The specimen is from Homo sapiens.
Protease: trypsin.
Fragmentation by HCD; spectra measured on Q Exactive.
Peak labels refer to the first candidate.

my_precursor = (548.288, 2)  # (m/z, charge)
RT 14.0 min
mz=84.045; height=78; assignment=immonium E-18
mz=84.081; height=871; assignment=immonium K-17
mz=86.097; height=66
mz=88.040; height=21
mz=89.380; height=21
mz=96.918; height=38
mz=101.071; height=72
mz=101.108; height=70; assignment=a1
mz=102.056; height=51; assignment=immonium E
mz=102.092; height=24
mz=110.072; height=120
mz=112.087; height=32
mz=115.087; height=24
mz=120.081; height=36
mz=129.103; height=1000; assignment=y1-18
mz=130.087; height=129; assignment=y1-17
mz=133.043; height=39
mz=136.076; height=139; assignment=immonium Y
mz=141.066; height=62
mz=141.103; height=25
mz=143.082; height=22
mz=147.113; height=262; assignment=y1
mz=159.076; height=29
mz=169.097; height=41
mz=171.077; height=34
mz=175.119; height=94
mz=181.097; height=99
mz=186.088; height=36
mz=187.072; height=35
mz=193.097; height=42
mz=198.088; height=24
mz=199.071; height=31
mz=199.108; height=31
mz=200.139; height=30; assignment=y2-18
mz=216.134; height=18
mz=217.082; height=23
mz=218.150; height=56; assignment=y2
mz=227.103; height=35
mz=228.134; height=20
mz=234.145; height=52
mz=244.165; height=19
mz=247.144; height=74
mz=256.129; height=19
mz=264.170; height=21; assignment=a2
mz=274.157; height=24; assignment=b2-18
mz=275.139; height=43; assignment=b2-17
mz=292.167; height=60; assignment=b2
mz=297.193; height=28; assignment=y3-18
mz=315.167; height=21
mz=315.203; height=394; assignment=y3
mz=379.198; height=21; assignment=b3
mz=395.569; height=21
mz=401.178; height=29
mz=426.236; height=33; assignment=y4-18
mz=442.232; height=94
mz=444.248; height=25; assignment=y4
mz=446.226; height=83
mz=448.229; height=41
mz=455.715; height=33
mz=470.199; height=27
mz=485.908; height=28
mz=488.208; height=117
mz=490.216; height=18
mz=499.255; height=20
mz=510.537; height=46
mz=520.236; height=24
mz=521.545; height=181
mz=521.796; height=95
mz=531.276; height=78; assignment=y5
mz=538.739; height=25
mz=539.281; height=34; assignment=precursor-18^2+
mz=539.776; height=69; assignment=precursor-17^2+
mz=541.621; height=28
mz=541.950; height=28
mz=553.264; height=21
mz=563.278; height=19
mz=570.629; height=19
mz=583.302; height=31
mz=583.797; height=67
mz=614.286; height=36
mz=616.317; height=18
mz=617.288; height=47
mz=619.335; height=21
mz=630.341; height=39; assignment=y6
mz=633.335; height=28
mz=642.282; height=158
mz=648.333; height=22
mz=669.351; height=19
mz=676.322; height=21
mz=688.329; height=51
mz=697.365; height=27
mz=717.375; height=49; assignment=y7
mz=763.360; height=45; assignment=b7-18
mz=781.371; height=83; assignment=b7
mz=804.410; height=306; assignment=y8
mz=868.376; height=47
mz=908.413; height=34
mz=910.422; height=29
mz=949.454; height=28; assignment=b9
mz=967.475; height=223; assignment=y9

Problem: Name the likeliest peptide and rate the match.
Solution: {"KYSSVSEPAK": 0.99}